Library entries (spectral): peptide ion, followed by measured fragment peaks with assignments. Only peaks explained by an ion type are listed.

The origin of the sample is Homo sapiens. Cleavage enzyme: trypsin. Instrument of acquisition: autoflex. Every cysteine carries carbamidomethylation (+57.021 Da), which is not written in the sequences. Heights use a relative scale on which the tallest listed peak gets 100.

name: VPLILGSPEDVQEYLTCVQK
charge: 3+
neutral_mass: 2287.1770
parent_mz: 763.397
mz: [258.108, 324.229, 441.194, 456.232, 456.735, 516.259, 534.269, 536.374, 581.365, 584.792, 593.402, 635.318, 652.439, 662.425, 680.431, 748.399, 906.528, 911.460, 1021.556, 1022.487, 1040.509, 1120.623, 1168.569]
y: [7, 13, 7, 7, 8, 8, 25, 15, 15, 10, 27, 100, 9, 20, 67, 85, 10, 73, 79, 10, 52, 25, 9]
label: ["QE internal", "PLI internal", "PEDV internal", "y7++", "y7++ iso1", "y4-H2O", "y4", "b5", "PLILGS internal", "y9++", "b6", "y5", "a7", "b7-H2O", "b7", "y6", "b9", "y7", "b10", "y8-H2O", "y8", "b11", "y9"]
Probability correct: 98%

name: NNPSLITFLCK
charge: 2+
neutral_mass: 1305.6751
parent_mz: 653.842
mz: [395.166, 420.222, 475.288, 539.802, 645.332, 659.370, 668.344, 781.423, 894.506, 981.550, 1078.592]
y: [16, 11, 13, 37, 14, 11, 53, 44, 27, 21, 100]
label: ["b4-H2O", "y3", "LITF internal", "y9++", "precursor-NH3++", "PSLITF internal", "y5", "y6", "y7", "y8", "y9"]
Probability correct: 99%

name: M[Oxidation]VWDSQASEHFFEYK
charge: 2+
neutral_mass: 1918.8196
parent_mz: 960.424
mz: [247.109, 439.218, 548.219, 586.290, 678.299, 686.814, 733.351, 735.309, 744.329, 763.308, 834.336, 870.412, 878.400, 951.912, 999.458, 1157.526, 1187.483, 1334.572, 1372.590, 1487.650]
y: [75, 27, 29, 100, 46, 61, 92, 42, 32, 77, 51, 41, 37, 40, 51, 76, 29, 30, 27, 39]
label: ["b2", "y3", "b4", "y4", "y11-NH3++", "y11++", "y5", "y12-H2O++", "y12++", "b6", "b7", "y6", "y14-NH3++", "precursor-NH3++", "y7", "y9", "b10", "b11", "y11", "y12"]
Probability correct: 99%

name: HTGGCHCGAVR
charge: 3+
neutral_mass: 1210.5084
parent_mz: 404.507
mz: [402.242, 412.137, 458.692, 485.185, 487.204, 495.177, 513.184, 537.727, 545.247, 562.273, 682.305, 699.339, 916.377]
y: [50, 11, 9, 20, 12, 21, 31, 18, 19, 100, 11, 32, 11]
label: ["y4", "GGCH internal", "y8++", "a5", "y9++", "b5-H2O", "b5", "y10++", "y5-NH3", "y5", "y6-NH3", "y6", "y8"]
Probability correct: 99%